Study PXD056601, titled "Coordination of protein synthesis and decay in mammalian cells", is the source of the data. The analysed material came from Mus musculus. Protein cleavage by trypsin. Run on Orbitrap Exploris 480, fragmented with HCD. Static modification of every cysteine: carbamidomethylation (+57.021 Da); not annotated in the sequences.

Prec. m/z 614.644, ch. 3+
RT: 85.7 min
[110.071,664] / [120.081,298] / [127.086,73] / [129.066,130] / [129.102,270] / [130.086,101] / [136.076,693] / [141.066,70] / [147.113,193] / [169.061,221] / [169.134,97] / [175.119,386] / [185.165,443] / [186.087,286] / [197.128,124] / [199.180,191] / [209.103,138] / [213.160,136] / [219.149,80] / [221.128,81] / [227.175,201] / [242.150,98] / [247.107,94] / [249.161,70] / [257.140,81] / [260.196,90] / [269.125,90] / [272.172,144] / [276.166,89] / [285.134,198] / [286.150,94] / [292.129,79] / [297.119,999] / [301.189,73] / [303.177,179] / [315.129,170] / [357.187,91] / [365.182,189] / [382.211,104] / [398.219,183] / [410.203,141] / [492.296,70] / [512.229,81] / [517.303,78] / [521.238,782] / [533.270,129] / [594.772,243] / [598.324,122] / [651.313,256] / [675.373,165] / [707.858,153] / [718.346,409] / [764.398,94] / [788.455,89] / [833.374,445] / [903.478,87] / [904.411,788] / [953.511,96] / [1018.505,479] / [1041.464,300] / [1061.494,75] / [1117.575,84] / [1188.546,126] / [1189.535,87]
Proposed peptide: EGQLILFHADGQTEQR (confidence 99%)
Modifications: none | From protein: N-acetylglucosamine-1-phosphodiester alpha-N-acetylglucosaminidase (Nagpa, Q8BJ48) | Neutral mass: 1840.910 Da
Interpreted peaks: 175.119 y1, 303.177 y2, 533.270 y4, 718.346 y6, 833.374 y7, 904.411 y8, 1041.464 y9, 521.238 y9++, 1188.546 y10, 594.772 y10++, 651.313 y11++, 707.858 y12++, 764.398 y13++, 315.129 b3, 286.150 y2-NH3, 512.229 y9-H2O++, 169.061 b2-H2O, 297.119 b3-H2O, 410.203 b4-H2O, 186.087 internal-GQ, 199.180 internal-LI-CO, 209.103 internal-HA, 227.175 internal-LI, 242.150 internal-QL, 257.140 internal-FH-CO, 285.134 internal-FH, 398.219 internal-LFH, 110.071 imm(H), 120.081 imm(F)